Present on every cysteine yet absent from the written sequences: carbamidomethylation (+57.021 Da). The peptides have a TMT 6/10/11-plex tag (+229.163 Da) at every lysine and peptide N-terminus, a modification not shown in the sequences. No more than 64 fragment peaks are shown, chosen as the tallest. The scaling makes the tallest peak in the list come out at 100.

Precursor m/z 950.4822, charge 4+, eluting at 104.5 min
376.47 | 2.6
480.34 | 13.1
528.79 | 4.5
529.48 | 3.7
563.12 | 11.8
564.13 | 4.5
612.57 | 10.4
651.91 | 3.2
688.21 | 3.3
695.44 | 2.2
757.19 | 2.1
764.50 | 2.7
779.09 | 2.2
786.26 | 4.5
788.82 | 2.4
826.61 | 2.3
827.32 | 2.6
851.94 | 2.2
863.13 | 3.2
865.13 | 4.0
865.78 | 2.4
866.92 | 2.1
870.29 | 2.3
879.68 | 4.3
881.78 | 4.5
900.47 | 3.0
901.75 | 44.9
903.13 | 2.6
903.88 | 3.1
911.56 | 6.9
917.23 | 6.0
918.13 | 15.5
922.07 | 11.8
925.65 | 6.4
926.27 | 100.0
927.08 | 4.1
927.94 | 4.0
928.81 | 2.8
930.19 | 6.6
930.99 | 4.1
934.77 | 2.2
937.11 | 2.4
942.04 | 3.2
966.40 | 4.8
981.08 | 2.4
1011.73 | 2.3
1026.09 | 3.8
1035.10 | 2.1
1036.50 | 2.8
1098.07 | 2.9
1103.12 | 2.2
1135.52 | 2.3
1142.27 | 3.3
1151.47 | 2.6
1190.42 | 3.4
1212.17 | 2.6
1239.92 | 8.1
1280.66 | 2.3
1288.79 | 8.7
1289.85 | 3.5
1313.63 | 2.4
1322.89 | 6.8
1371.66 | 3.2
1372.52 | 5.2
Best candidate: HIKEEPLS[+79.9663]EEEPCTSTAVPS[+79.9663]PEKK (prob. 80%); HIKEEPLSEEEPCTS[+79.9663]TAVPS[+79.9663]PEKK (prob. 5%)
Measured neutral mass: 3797.900 Da
Ions assigned for the leading candidate:
376.47 | 2.6 [n/a]
480.34 | 13.1 [b2]
528.79 | 4.5 [n/a]
529.48 | 3.7 [n/a]
563.12 | 11.8 [n/a]
564.13 | 4.5 [n/a]
612.57 | 10.4 [y6(2+)]
651.91 | 3.2 [n/a]
688.21 | 3.3 [n/a]
695.44 | 2.2 [n/a]
757.19 | 2.1 [n/a]
764.50 | 2.7 [n/a]
779.09 | 2.2 [n/a]
786.26 | 4.5 [n/a]
788.82 | 2.4 [n/a]
826.61 | 2.3 [n/a]
827.32 | 2.6 [n/a]
851.94 | 2.2 [n/a]
863.13 | 3.2 [n/a]
865.13 | 4.0 [n/a]
865.78 | 2.4 [n/a]
866.92 | 2.1 [n/a]
870.29 | 2.3 [n/a]
879.68 | 4.3 [n/a]
881.78 | 4.5 [n/a]
900.47 | 3.0 [n/a]
901.75 | 44.9 [n/a]
903.13 | 2.6 [n/a]
903.88 | 3.1 [n/a]
911.56 | 6.9 [n/a]
917.23 | 6.0 [n/a]
918.13 | 15.5 [n/a]
922.07 | 11.8 [y12(2+)]
925.65 | 6.4 [n/a]
926.27 | 100.0 [prec-H3PO4(4+)]
927.08 | 4.1 [n/a]
927.94 | 4.0 [n/a]
928.81 | 2.8 [n/a]
930.19 | 6.6 [b12-H3PO4(2+)]
930.99 | 4.1 [n/a]
934.77 | 2.2 [n/a]
937.11 | 2.4 [n/a]
942.04 | 3.2 [n/a]
966.40 | 4.8 [n/a]
981.08 | 2.4 [n/a]
1011.73 | 2.3 [n/a]
1026.09 | 3.8 [n/a]
1035.10 | 2.1 [y14(2+)]
1036.50 | 2.8 [n/a]
1098.07 | 2.9 [n/a]
1103.12 | 2.2 [n/a]
1135.52 | 2.3 [n/a]
1142.27 | 3.3 [n/a]
1151.47 | 2.6 [n/a]
1190.42 | 3.4 [b17-H3PO4(2+)]
1212.17 | 2.6 [n/a]
1239.92 | 8.1 [b18-H3PO4(2+)]
1280.66 | 2.3 [n/a]
1288.79 | 8.7 [b18(2+) or b7-NH3]
1289.85 | 3.5 [n/a]
1313.63 | 2.4 [n/a]
1322.89 | 6.8 [y7]
1371.66 | 3.2 [b20-H3PO4(2+)]
1372.52 | 5.2 [n/a]

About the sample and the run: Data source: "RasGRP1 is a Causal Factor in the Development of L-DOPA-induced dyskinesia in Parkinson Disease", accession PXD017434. Sample organism: Mus musculus. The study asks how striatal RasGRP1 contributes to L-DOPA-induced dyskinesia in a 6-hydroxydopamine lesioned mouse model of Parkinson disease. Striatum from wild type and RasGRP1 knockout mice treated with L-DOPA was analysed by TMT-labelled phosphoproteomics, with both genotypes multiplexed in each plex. The sample: material: striatum; treatment: L-DOPA; extract: phosphopeptide enrichment (Fe-NTA). The digest was prepared with trypsin. These are CID spectra acquired on Orbitrap Fusion. Fragments were measured at unit resolution, so match them within 0.5 m/z.